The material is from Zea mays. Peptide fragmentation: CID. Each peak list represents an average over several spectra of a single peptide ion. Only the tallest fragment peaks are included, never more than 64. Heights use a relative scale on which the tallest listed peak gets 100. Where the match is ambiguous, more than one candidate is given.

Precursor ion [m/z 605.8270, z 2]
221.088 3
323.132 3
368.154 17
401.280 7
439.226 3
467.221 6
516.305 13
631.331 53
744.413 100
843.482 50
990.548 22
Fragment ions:
- 401.280: y3
- 516.305: y4
- 631.331: y5
- 744.413: y6
- 843.482: y7
- 990.548: y8
- 221.088: b2
- 368.154: b3
- 467.221: b4
- 439.226: a4
First choice: GYFVLN(deam)DILR (99%)
Modifications: deamidation on N6 | Molecular formula: C57H87N13O16 | Calculated mass: 1209.6394 Da | Intensity explained: 99% | Backbone bonds with an ion: 6 of 9 | Stretches of unproven order: G1-Y2, I8-R10